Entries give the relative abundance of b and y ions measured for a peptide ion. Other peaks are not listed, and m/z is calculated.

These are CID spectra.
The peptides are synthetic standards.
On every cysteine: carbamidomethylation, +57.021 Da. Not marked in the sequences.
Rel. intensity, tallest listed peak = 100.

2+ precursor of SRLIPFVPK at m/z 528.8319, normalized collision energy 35
244.1656 [39%] [y2] 245.6548 [3%] [y4++] 343.2340 [2%] [y3] 407.2527 [2%] [b7++] 470.3085 [7%] [b4] 587.3552 [7%] [y5]
714.4297 [8%] [b6] 813.4981 [100%] [b7]

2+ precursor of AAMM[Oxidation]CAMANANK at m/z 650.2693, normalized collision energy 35
261.1557 [7%] [y2] 274.1220 [4%] [b3] 332.1928 [10%] [y3] 421.1574 [9%] [b4] 440.1942 [1%] [y8++] 446.2358 [28%] [y4]
513.7119 [26%] [y9++] 517.2729 [35%] [y5] 579.2322 [100%] [y10++] 581.1880 [10%] [b5] 614.7507 [8%] [y11++] 719.3505 [21%] [y7]
783.2656 [24%] [b7] 854.3027 [20%] [b8] 879.3812 [33%] [y8] 968.3457 [9%] [b9] 1026.4165 [14%] [y9] 1039.3828 [12%] [b10]
1153.4257 [8%] [b11] 1157.4570 [2%] [y10]

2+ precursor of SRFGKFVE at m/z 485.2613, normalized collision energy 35
148.0604 [5%] [y1] 244.1404 [6%] [b2] 247.1288 [25%] [y2] 362.2005 [17%] [b6++] 391.2088 [2%] [b3] 394.1973 [2%] [y3]
411.7347 [100%] [b7++] 448.2303 [4%] [b4] 576.3253 [49%] [b5] 579.3137 [6%] [y5] 723.3937 [21%] [b6] 726.3821 [5%] [y6]
822.4621 [8%] [b7]

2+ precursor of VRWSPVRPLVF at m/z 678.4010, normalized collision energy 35
256.1768 [24%] [b2] 265.1547 [11%] [y2] 313.6741 [4%] [b5++] 363.2083 [3%] [b6++] 365.7342 [2%] [y6++] 378.2387 [1%] [y3]
414.2605 [4%] [y7++] 441.2589 [63%] [b7++] 457.7766 [3%] [y8++] 475.2915 [14%] [y4] 489.7852 [4%] [b8++] 529.2881 [19%] [b4]
546.3273 [33%] [b9++] 550.8162 [3%] [y9++] 595.8615 [80%] [b10++] 626.3409 [8%] [b5] 628.8668 [14%] [y10++] 631.3926 [11%] [y5]
725.4093 [21%] [b6] 730.4610 [3%] [y6] 827.5138 [61%] [y7] 881.5104 [13%] [b7] 914.5458 [41%] [y8] 1091.6472 [3%] [b9]
1100.6251 [100%] [y9] 1190.7157 [2%] [b10]

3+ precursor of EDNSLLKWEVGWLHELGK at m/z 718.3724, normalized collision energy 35
204.1343 [2%] [y2] 245.0768 [3%] [b2] 292.1635 [6%] [y5++] 317.2183 [17%] [y3] 348.7056 [6%] [y6++] 359.1198 [3%] [b3]
400.7111 [2%] [b7++] 441.7452 [22%] [y7++] 446.1518 [23%] [b4] 470.2560 [53%] [y8++] 493.7507 [3%] [b8++] 519.7902 [61%] [y9++]
558.2720 [7%] [b9++] 559.2358 [8%] [b5] 583.3198 [89%] [y5] 584.3115 [37%] [y10++] 607.8062 [5%] [b10++] 636.3170 [6%] [b11++]
672.3199 [11%] [b6] 677.3511 [39%] [y11++] 696.4039 [85%] [y6] 729.3566 [5%] [b12++] 741.3986 [46%] [y12++] 785.8986 [5%] [b13++]
797.9407 [73%] [y13++] 800.4149 [8%] [b7] 854.4281 [55%] [b14++] 882.4832 [45%] [y7] 897.9987 [36%] [y15++] 918.9494 [32%] [b15++]
939.5047 [100%] [y8] 955.0201 [43%] [y16++] 975.4915 [26%] [b16++] 986.4942 [8%] [b8] 1004.0021 [17%] [b17++] 1012.5336 [12%] [y17++]
1038.5731 [26%] [y9] 1115.5367 [21%] [b9] 1167.6157 [6%] [y10] 1214.6052 [9%] [b10] 1271.6266 [10%] [b11] 1353.6949 [4%] [y11]
1457.7059 [3%] [b12] 1570.7900 [2%] [b13]

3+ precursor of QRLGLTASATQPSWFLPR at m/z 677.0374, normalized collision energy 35
272.1717 [14%] [y2] 285.1670 [1%] [b2] 370.7243 [1%] [b7++] 385.2558 [10%] [y3] 414.2403 [3%] [b8++] 449.7589 [5%] [b9++]
451.7478 [33%] [y7++] 455.2725 [1%] [b4] 500.2827 [14%] [b10++] 515.7771 [3%] [y8++] 532.3242 [13%] [y4] 564.3120 [70%] [b11++]
566.3009 [7%] [y9++] 568.3566 [6%] [b5] 601.8195 [3%] [y10++] 612.8384 [7%] [b12++] 645.3355 [5%] [y11++] 656.3544 [8%] [b13++]
669.4042 [6%] [b6] 718.4035 [8%] [y5] 731.3779 [2%] [y13++] 740.4413 [11%] [b7] 749.3940 [9%] [b14++] 787.9199 [2%] [y14++]
805.4355 [7%] [y6] 822.9283 [13%] [b15++] 827.4734 [4%] [b8] 872.9727 [2%] [y16++] 879.4703 [33%] [b16++] 898.5105 [9%] [b9]
902.4883 [100%] [y7] 927.9967 [2%] [b17++] 999.5582 [3%] [b10] 1030.5469 [9%] [y8] 1127.6167 [12%] [b11] 1131.5946 [6%] [y9]

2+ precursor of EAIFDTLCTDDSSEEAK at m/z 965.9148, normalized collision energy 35
314.1711 [2%] [b3] 347.1925 [2%] [y3] 461.2395 [3%] [b4] 476.2351 [6%] [y4] 563.2672 [8%] [y5] 576.2664 [7%] [b5]
627.7614 [3%] [y11++] 650.2991 [14%] [y6] 677.3141 [15%] [b6] 678.2852 [5%] [y12++] 735.7986 [3%] [y13++] 765.3261 [22%] [y7]
790.3981 [26%] [b7] 809.3329 [39%] [y14++] 865.8749 [30%] [y15++] 880.3530 [15%] [y8] 950.4288 [21%] [b8] 981.4007 [53%] [y9]
1051.4764 [10%] [b9] 1141.4314 [100%] [y10] 1166.5034 [4%] [b10] 1254.5154 [34%] [y11] 1281.5304 [9%] [b11] 1355.5631 [26%] [y12]
1368.5624 [2%] [b12] 1455.5944 [3%] [b13] 1470.5901 [31%] [y13] 1584.6370 [1%] [b14] 1617.6584 [15%] [y14] 1713.6796 [6%] [b15]
1784.7167 [6%] [b16]

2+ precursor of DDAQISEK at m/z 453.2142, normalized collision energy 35
147.1128 [7%] [y1] 231.0612 [60%] [b2] 276.1554 [12%] [y2] 302.0983 [27%] [b3] 302.6687 [4%] [y5++] 338.1872 [9%] [y6++]
363.1874 [95%] [y3] 395.7007 [9%] [y7++] 430.1569 [42%] [b4] 476.2715 [67%] [y4] 543.2409 [42%] [b5] 604.3301 [49%] [y5]
630.2729 [17%] [b6] 675.3672 [100%] [y6] 759.3156 [7%] [b7] 790.3941 [1%] [y7]

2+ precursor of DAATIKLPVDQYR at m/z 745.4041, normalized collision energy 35
258.1085 [2%] [b3] 338.1823 [1%] [y2] 359.1561 [7%] [b4] 455.2738 [3%] [b9++] 466.2408 [20%] [y3] 472.2402 [6%] [b5]
509.7876 [4%] [y8++] 566.3297 [4%] [y9++] 581.2678 [3%] [y4] 600.3351 [3%] [b6] 616.8535 [7%] [y10++] 652.3721 [8%] [y11++]
680.3362 [2%] [y5] 687.8906 [24%] [y12++] 713.4192 [39%] [b7] 777.3890 [100%] [y6] 890.4730 [61%] [y7] 909.5404 [2%] [b9]
1018.5680 [48%] [y8] 1024.5674 [11%] [b10] 1131.6521 [9%] [y9] 1232.6997 [3%] [y10]

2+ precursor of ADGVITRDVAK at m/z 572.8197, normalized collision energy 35
218.1499 [4%] [y2] 244.0928 [2%] [b3] 317.2183 [11%] [y3] 343.1612 [3%] [b4] 345.2007 [2%] [y6++] 401.7427 [5%] [y7++]
432.2453 [2%] [y4] 451.2769 [2%] [y8++] 456.2453 [1%] [b5] 479.7876 [100%] [y9++] 499.7669 [1%] [b10++] 537.3011 [4%] [y10++]
557.2930 [3%] [b6] 588.3464 [2%] [y5] 689.3940 [10%] [y6] 713.3940 [2%] [b7] 802.4781 [18%] [y7] 828.4210 [21%] [b8]
927.4894 [9%] [b9] 958.5680 [2%] [y9] 998.5266 [16%] [b10]

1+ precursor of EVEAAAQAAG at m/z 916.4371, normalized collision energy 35
346.1721 [1%] [y4] 417.2092 [2%] [y5] 488.2463 [1%] [y6] 500.2351 [4%] [b5] 559.2834 [2%] [y7] 571.2722 [10%] [b6]
688.3260 [3%] [y8] 699.3308 [17%] [b7] 770.3679 [62%] [b8] 841.4050 [100%] [b9]